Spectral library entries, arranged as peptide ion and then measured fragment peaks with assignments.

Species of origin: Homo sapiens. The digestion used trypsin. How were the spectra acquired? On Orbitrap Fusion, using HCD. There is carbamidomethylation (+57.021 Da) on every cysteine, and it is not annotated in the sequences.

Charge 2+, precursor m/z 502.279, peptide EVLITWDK
70.066 17
72.082 22 imm. V
74.061 5 imm. T
84.045 5 imm. E-H2O
84.082 10 imm. K-NH3
86.097 100 imm. L/I
87.056 2
88.041 2 imm. D
101.072 3
102.056 7 a1
110.072 9
120.081 18
129.103 16 y1-H2O
130.087 5 y1-NH3
131.118 2
136.076 12
143.118 4
147.113 10 y1
157.134 2
159.092 3 imm. W
167.056 4
169.134 2
171.114 2
173.130 2
175.120 9
183.114 9
185.166 5 internal-VL-CO
187.145 2 internal-IT-CO
197.129 2 internal-IT-H2O
199.181 9 internal-LI-CO
201.124 21 a2
211.108 3 b2-H2O
213.160 2 internal-VL
215.140 6 internal-IT
227.176 4 internal-LI
229.118 8 b2
242.150 2
243.135 2
260.141 3 internal-TW-CO
260.199 4
261.153 2
262.140 8 y2
288.134 2 internal-TW
288.204 3
299.064 9
303.696 5
324.194 3 b3-H2O
344.978 2
353.112 2
359.031 2
382.213 2
403.163 3 internal-TWD
415.039 4
448.223 6 y3
485.287 3
521.295 4
549.268 25 y4
606.382 2
659.387 2
661.392 2
662.354 10 y5
763.424 2
764.468 2
775.439 11 y6
Conf.: 0.99

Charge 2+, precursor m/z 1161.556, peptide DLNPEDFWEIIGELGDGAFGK
199.108 5 internal-PE-CO
201.124 20 a2
204.135 13 y2
227.104 7 internal-PE
229.119 13 b2
272.173 12
342.131 30 internal-PED
343.168 9 b3
351.205 17 y3
403.166 10
422.240 5 y4
456.175 7 internal-NPED
461.201 6
479.265 29 y5
489.199 13 internal-PEDF
516.253 8
559.282 6
576.279 4 y6-H2O
594.289 7 y6
604.233 5
647.281 7
651.312 36 y7
675.274 8
711.331 4
729.401 8
764.396 27 y8
786.323 5
804.320 21 internal-PEDFWE
814.330 9 b7-NH3
831.351 11 b7
858.426 6
875.427 5 y9-H2O
893.440 12 y9
899.405 5
917.408 17
918.390 9
932.443 7 y10-H2O
950.461 100 y10
971.500 5
981.468 4 y18-H2O^2+
990.473 9 y18^2+
1017.425 9 b8
1030.503 9
1031.470 8
1032.451 4
1045.534 4 y11-H2O
1063.547 64 y11
1146.485 11 b9
1158.599 4 y12-H2O
1176.630 39 y12
1244.623 5
1259.551 8 b10
1260.578 6
1287.663 6 y13-H2O
1288.644 5 y13-NH3
1305.672 38 y13
1372.678 6
1491.755 36 y14
1638.827 14 y15
1695.932 12
1696.925 14
1753.842 11 y16
1767.951 4
1979.948 14 y18
Conf.: 0.99

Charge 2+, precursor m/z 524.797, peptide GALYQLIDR
75.056 5
84.045 14 imm. Q-NH3
84.082 14
86.097 100 imm. L/I
87.056 4
101.072 25 a2
102.056 5
110.072 31
112.088 3 imm. R-NH3
120.081 24
129.103 32
130.087 5
136.076 94 imm. Y
143.118 66
147.114 9
171.113 11
175.120 42 y1
185.165 4
233.166 3
235.109 5
240.100 8
242.151 9 b3
249.126 6
249.161 72
255.146 4
256.130 9
257.126 5
276.171 5
277.155 15
290.147 14 y2
353.183 4
359.206 7
362.728 4
373.183 4
377.715 23
388.211 4
403.231 25 y3
405.213 5 b4
474.306 16
478.733 4
479.234 4
486.269 5
493.232 3
516.319 25 y4
559.322 4
571.286 4
571.793 5
587.391 13
626.363 5 y5-H2O
627.350 8 y5-NH3
628.344 4 b6-H2O
644.376 40 y5
672.331 4
700.330 10
737.400 3
754.421 7
755.408 23
772.434 71
774.419 6
819.396 3
847.397 11
885.525 12
886.518 5
1014.484 4
Conf.: 0.99

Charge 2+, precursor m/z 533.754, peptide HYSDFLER
74.061 6
84.045 11 imm. E-H2O
84.082 31
86.097 100 imm. L/I
87.056 5
101.071 6
102.056 11 imm. E
104.053 4
110.072 52 imm. H
112.087 4 imm. R-NH3
120.081 15 imm. F
129.103 49
130.087 12
136.076 93 imm. Y
147.113 25
157.134 11
158.093 4 y1-NH3
173.130 9
175.120 47 y1
183.149 4
185.128 5
197.129 5
200.140 12
201.124 8
207.113 6
215.140 20 internal-LE-CO
218.151 17
228.135 12
235.108 4
243.136 11 internal-LE
247.108 6
249.161 4
260.198 4
265.118 4
273.136 15 a2
289.133 22
301.131 10 b2
316.151 8
317.219 7
329.208 4
333.177 8
359.210 8
377.180 5
383.192 12
387.195 4
411.191 8
432.247 4
515.289 5
516.261 23
521.321 5
544.324 24
564.315 10 y4
597.796 6
616.288 5
630.393 4
657.414 10
682.854 10
694.355 4
754.392 8
766.373 22 y6
774.415 4
824.385 7
881.498 5
929.443 22 y7
Conf.: 0.95

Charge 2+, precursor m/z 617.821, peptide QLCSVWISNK
86.097 100 imm. L/I
101.072 15 a1
102.056 8
110.072 21
120.082 45
129.103 56 y1-H2O
130.087 15 y1-NH3
133.044 16 imm. C(cam)
136.076 20
147.114 33 y1
159.076 8
173.129 12
175.120 29
183.150 10
187.072 12
187.145 32
195.077 8
197.130 18
201.124 10
203.122 9
211.145 13
214.156 17 a2
215.140 30
226.120 11
242.151 7 b2
243.134 8
244.094 17
260.198 16
261.156 9 y2
294.183 14
327.131 16
345.143 12
348.191 25 y3
358.215 31
385.156 11 b3-NH3
390.210 8
407.266 9
443.309 11
446.240 8
461.275 10 y4
471.304 11
504.322 23
549.251 8
589.300 7
599.400 19
600.307 11
608.813 23 p-H2O^2+
641.375 11
647.356 19 y5
705.376 14
712.422 18
734.425 15
756.353 9 b6-H2O
776.413 18
777.385 11
820.444 8
821.440 8
822.418 8
833.461 13 y7
893.455 13
906.401 9
959.537 24
993.492 20 y8
1019.493 14
Conf.: 0.99